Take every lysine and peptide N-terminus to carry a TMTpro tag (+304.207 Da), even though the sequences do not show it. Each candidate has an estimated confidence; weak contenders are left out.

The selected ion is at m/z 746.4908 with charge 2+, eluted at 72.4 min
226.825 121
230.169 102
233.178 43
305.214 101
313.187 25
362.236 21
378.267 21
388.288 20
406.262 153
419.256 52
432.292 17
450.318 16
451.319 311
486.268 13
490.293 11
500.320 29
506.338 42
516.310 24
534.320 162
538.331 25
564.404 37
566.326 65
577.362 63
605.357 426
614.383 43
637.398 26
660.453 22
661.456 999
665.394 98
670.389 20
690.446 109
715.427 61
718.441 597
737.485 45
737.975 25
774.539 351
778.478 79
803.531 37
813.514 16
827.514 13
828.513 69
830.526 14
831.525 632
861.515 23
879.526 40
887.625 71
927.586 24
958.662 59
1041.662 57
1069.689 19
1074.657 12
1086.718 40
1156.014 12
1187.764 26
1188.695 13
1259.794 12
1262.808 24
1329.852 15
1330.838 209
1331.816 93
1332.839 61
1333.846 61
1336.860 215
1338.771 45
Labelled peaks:
451.319,y1 +K
564.404,y2 +L
661.456,y3 +P
774.539,y4 +L
887.625,y5 +I
958.662,y6 +A
1086.718,y7 +Q
406.262,b1 +T
534.320,b2 +Q
605.357,b3 +A
718.441,b4 +I
831.525,b5 +L
1041.662,b7 +PL
1069.689,y7-NH3
516.310,b2-H2O
813.514,b5-H2O
378.267,a1
577.362,a3
690.446,a4
803.531,a5
737.485,parent-H2O^2+
737.975,parent-NH3^2+
313.187,internal-QAI
305.214,cleaved tag
Candidate sequences:
1. TQAILPLK - 99%
Monoisotopic mass: 1490.9681 Da | Matched intensity: 70% | Precursor neutral mass: 1490.967 Da | Order taken from the database: none
Probable second peptide in the scan: NFVLTYK [z=2] - b2 566.326, y2 614.383, b3 665.394, y3 715.427, b4 778.478, y4 828.513, b5 879.526, y5 927.586, y6 1074.657

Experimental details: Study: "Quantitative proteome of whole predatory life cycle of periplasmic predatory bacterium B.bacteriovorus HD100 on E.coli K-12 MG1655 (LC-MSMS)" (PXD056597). Derived from Bdellovibrio bacteriovorus HD100. Conditions of this sample: strain: HD100 and K-12 MG1655; material: cell pellet; genotype: wild type; medium: Ca/HEPES buffer. enzyme=trypsin. The mass spectrometer was Orbitrap Fusion Lumos.